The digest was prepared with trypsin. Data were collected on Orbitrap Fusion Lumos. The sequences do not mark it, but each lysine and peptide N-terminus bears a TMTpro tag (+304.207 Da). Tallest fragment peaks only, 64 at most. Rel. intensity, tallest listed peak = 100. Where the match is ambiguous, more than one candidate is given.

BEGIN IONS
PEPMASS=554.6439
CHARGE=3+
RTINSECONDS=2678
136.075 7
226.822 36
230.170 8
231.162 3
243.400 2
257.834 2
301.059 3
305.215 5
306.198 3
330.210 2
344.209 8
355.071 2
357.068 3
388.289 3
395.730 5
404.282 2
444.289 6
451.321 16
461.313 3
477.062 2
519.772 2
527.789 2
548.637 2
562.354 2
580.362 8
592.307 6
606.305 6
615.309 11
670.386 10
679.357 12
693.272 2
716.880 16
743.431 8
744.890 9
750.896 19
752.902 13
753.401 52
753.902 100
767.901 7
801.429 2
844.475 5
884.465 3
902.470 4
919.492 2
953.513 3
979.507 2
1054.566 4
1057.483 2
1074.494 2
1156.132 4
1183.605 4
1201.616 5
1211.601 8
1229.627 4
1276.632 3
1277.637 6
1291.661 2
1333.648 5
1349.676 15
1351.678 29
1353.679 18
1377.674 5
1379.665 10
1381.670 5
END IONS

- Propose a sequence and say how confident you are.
  RPEMTYEK, 0.99

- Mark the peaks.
  - 136.075: immonium Y
- 231.162: b_1^2
- 305.215: whole tag
- 344.209: b_3^2
- 451.321: y_1
- 461.313: b_1
- 548.637: parent-H2O^3
- 562.354: y_2-H2O
- 580.362: y_2
- 592.307: y_7-H2O^2
- 606.305: b_7^2
- 670.386: b_3-NH3
- 743.431: y_3
- 801.429: b_4-NH3
- 844.475: y_4
- 902.470: b_5-NH3
- 919.492: b_5
- 1183.605: y_7-H2O
- 1201.616: y_7
- 1211.601: b_7

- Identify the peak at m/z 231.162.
  The ion at m/z 231.162 is b_1^2, corresponding to the first residue (R), charge 2+.

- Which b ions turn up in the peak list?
  b1, b3, b5 and b7.

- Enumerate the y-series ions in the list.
  y1, y2, y3, y4 and y7.

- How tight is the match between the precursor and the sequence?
  theoretical_mz=554.6441; error=-0.3 ppm.